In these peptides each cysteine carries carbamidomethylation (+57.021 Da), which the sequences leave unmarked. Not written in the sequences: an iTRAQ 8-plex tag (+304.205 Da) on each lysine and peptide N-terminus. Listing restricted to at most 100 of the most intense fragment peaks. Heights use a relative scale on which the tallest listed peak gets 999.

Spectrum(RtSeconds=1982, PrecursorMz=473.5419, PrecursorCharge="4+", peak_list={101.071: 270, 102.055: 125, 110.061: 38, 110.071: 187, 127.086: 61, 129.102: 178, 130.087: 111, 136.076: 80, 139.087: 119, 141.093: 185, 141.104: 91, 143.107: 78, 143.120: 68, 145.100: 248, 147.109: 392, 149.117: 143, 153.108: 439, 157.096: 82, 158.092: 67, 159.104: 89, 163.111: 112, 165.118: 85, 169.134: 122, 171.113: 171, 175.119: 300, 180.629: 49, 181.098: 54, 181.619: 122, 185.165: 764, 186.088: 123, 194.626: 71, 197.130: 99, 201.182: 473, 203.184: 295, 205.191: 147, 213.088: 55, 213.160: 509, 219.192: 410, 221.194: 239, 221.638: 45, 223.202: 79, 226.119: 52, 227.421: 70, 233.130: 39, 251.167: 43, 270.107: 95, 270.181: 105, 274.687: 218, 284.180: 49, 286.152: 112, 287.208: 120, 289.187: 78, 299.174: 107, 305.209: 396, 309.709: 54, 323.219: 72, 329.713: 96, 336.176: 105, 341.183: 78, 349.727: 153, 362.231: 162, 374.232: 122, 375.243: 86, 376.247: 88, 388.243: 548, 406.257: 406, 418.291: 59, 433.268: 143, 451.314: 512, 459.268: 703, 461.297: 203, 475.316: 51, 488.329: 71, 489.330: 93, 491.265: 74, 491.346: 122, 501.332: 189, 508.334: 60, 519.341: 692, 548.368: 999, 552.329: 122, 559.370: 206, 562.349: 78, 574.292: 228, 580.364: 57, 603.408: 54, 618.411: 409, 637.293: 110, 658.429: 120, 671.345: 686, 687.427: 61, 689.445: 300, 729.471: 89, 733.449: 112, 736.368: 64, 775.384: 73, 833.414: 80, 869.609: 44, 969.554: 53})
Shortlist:
1. TLVAVKPDGVQR (confidence 99%)
PTMs: only the fixed ones; Elemental formula: C70[13C]14H147N23[15N]2O23; Mass error: -6.7 ppm; Explained intensity: 30%; Measured neutral mass: 1890.138 Da
Peak assignments: {"Q immonium": 101.07, "y1-NH3": 158.09, "y1": 175.12, "PDG internal": 270.11, "VAV internal": 270.18, "y2-NH3": 286.15, "cleaved tag": 305.21, "y6++": 336.18, "b1": 406.26, "y4": 459.27, "a2": 491.35, "b2-H2O": 501.33, "b2": 519.34, "y7++": 552.33, "y5": 574.29, "AVK internal": 603.41, "b3": 618.41, "y6": 671.35, "b4": 689.45}

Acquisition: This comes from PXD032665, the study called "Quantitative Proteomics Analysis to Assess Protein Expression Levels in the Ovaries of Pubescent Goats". Species of origin: Capra hircus. Digested with trypsin. Which instrument? Q Exactive HF.